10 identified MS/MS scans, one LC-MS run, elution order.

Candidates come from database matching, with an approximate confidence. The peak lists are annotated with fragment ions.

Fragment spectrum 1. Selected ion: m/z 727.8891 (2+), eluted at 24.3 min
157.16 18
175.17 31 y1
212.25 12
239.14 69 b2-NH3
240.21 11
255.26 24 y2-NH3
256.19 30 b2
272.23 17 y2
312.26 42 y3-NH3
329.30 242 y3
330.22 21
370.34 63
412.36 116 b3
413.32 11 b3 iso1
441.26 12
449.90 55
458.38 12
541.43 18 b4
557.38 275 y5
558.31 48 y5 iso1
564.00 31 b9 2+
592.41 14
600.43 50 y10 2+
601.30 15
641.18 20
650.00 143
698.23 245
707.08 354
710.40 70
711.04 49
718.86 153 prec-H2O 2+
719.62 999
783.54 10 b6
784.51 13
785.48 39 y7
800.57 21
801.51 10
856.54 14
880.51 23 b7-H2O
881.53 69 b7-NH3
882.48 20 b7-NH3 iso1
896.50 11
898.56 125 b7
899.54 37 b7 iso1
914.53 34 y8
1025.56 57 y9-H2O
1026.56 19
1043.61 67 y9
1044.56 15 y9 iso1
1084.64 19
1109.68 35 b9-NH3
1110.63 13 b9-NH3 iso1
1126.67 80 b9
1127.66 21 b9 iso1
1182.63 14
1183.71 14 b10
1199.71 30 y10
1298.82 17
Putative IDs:
1) VRREELDVEGPR	99%
Explained intensity: 45% | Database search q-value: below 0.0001 | Protein: Aminopeptidase N (MSMEI_4573, I7FI17) | Neutral mass: 1453.764 Da

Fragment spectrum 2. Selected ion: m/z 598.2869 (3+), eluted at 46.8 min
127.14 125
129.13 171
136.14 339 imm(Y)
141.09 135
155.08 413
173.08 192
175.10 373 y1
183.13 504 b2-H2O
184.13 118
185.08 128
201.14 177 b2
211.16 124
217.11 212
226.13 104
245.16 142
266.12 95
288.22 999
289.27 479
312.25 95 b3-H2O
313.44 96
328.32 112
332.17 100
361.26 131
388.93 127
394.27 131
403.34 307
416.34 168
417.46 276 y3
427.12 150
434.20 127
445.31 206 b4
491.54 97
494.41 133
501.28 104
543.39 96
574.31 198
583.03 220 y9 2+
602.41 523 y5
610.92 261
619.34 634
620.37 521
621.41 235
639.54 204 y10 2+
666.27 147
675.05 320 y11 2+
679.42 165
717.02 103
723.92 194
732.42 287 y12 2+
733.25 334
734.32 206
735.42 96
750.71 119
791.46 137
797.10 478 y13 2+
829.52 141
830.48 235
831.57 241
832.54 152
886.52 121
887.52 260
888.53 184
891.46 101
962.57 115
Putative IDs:
1) EAEDALRDYQGQLER	99%
Explained intensity: 28% | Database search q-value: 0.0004 | Protein: Multifunctional 2-oxoglutarate metabolism enzyme (kgd, A0R2B1) | Neutral mass: 1791.839 Da

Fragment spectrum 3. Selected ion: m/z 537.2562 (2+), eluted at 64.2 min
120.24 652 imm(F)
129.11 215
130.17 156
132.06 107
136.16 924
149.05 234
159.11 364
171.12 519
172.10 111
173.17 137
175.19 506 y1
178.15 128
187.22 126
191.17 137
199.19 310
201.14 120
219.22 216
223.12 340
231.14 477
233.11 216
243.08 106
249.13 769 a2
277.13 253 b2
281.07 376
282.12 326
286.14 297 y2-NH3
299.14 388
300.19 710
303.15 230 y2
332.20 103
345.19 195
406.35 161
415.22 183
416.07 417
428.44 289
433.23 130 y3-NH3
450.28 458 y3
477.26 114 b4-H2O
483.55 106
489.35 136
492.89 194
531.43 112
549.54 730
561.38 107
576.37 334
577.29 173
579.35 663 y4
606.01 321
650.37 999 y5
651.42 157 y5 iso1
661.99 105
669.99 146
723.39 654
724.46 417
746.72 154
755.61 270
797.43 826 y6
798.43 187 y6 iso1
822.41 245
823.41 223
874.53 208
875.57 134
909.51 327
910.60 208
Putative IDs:
1) EFFAEFQR	99%
Explained intensity: 32% | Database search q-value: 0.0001 | Protein: HpcH/HpaI aldolase/citrate lyase family protein, putative (MSMEG_2667, A0QVR7) | Neutral mass: 1072.498 Da

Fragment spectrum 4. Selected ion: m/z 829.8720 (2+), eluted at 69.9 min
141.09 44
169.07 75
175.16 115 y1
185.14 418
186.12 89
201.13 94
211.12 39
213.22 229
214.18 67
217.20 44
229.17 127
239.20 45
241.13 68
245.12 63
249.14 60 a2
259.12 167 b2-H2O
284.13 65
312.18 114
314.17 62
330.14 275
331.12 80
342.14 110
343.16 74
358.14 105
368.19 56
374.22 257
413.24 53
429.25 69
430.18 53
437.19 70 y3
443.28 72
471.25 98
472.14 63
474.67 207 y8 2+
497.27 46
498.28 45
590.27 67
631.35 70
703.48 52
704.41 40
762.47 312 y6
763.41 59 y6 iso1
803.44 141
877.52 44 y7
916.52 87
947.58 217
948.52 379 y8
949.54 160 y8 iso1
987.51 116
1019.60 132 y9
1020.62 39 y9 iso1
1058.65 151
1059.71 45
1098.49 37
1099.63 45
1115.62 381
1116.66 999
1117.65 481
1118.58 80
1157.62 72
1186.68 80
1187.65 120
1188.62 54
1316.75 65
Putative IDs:
1) FEM[Oxidation]DTAADPLDVYR	90%
Explained intensity: 21% | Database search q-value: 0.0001 | Protein: Anthranilate synthase component 1 (trpE, A0QX93) | Neutral mass: 1657.729 Da

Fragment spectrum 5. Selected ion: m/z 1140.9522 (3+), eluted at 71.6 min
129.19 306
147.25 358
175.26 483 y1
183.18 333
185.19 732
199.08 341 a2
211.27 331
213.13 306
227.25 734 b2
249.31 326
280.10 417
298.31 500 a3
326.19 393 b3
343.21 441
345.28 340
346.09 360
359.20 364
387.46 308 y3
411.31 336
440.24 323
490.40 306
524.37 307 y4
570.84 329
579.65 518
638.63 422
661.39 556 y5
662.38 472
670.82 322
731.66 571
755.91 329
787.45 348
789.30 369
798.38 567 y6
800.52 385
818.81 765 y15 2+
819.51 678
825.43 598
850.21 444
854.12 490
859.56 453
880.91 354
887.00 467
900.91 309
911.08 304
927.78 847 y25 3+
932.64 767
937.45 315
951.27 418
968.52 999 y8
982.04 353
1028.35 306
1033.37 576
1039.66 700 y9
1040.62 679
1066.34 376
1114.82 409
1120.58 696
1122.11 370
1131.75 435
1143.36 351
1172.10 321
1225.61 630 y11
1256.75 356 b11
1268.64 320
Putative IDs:
1) IIVLSDRESNETM[Oxidation]APIPSLLSVAAVHHHLVR	90%
Explained intensity: 29% | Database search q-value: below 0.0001 | Neutral mass: 3419.835 Da

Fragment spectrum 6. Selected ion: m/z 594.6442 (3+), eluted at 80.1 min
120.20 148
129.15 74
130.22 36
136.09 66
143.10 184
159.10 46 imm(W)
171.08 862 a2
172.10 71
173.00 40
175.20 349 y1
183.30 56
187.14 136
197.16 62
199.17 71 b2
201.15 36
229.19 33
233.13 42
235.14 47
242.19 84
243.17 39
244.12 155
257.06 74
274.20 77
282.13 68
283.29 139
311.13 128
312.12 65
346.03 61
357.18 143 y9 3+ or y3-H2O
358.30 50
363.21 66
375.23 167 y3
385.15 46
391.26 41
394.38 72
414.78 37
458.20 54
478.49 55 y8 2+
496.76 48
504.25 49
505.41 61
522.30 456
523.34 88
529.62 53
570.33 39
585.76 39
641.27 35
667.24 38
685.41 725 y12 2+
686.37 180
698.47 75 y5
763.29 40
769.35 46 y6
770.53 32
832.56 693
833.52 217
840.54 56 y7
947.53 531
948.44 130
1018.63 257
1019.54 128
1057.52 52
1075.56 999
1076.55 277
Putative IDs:
1) VVTIADDLDAAHWVTR	98%
Explained intensity: 28% | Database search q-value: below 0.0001 | Protein: TatD-related deoxyribonuclease (tatD, I7G7N5) | Neutral mass: 1780.911 Da

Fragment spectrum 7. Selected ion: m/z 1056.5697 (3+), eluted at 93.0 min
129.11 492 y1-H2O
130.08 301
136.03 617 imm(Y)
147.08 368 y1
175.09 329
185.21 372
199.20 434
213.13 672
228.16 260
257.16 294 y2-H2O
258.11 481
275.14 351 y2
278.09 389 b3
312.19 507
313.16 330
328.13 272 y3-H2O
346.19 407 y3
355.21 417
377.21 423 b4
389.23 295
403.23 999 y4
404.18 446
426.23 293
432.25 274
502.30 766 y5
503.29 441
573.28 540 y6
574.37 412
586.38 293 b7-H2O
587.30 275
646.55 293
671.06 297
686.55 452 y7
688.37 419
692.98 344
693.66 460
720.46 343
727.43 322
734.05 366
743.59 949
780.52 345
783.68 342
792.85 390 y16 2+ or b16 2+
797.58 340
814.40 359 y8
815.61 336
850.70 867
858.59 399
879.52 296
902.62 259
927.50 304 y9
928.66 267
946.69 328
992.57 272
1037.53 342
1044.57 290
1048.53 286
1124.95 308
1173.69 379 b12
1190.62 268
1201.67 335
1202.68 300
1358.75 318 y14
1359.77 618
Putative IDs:
1) GGYVLGGTPEKNPDVVIIGTGSELQLAVGAQK	90%
Explained intensity: 33% | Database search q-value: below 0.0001 | Protein: Transketolase (tkt, A0QWY0) | Neutral mass: 3166.687 Da

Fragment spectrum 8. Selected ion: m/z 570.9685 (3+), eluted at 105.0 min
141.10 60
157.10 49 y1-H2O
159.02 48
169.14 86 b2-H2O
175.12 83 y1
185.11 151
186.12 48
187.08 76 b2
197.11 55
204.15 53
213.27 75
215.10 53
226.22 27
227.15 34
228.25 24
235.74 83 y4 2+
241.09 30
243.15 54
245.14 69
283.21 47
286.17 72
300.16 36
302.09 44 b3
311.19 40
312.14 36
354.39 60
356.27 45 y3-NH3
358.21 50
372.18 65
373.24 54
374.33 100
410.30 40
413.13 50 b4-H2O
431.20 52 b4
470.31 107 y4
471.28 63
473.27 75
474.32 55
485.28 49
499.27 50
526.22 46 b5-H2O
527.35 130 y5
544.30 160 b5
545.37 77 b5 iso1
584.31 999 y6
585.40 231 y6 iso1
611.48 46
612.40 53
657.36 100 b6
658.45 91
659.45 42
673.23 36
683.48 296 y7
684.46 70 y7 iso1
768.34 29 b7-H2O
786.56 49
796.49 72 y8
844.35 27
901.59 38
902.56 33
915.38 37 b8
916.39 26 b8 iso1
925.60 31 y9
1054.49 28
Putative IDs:
1) ADDELLEELVGGPVVR	99%
Explained intensity: 58% | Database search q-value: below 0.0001 | Protein: Type III restriction enzyme (MSMEI_1204, I7F7X4) | Neutral mass: 1709.884 Da

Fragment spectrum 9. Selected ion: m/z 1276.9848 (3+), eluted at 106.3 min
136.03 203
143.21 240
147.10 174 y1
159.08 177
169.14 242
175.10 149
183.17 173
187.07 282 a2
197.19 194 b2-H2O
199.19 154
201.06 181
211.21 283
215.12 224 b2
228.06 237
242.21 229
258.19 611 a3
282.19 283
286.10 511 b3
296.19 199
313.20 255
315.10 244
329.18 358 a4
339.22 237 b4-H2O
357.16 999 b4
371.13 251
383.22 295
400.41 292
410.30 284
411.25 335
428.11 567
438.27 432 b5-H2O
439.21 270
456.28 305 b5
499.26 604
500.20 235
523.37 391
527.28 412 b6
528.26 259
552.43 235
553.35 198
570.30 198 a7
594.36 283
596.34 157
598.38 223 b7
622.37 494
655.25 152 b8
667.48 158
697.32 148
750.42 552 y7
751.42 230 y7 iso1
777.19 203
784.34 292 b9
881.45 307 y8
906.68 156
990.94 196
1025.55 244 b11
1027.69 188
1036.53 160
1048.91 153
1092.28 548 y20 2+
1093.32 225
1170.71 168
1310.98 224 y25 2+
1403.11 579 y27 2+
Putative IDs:
1) VDAAVAAGEQLPSPLAGVPLALKDVFTTTDMPTTC[Carbamidomethyl]GSK	90%
Explained intensity: 45% | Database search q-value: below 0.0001 | Protein: Glutamyl-tRNA(Gln) amidotransferase subunit A (gatA, I7FB57) | Neutral mass: 3827.933 Da

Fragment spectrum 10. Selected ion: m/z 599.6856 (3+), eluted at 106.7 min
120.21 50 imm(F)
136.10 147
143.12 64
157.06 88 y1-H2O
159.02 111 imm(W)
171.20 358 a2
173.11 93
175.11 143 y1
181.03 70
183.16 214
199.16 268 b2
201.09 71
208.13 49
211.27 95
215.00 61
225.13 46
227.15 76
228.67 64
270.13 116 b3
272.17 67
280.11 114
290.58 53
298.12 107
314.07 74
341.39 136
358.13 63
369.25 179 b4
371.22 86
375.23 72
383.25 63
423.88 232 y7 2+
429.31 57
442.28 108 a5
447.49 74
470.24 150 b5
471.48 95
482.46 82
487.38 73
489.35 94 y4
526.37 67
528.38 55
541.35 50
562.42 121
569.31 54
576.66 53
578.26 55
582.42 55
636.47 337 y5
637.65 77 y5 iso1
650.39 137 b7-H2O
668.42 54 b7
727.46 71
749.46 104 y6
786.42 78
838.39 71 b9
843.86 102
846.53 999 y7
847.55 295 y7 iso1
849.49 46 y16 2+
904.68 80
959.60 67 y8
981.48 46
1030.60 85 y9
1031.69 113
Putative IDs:
1) VVAVTPTVALPLFAGWR	99%
Explained intensity: 56% | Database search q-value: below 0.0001 | Neutral mass: 1796.035 Da

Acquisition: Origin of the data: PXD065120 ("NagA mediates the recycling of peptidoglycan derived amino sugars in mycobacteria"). The biological source of the sample is Mycolicibacterium smegmatis. Peptides were generated by digestion with trypsin. Data were collected on Orbitrap Fusion. Fragment masses are of low resolution, good to about 0.5 m/z.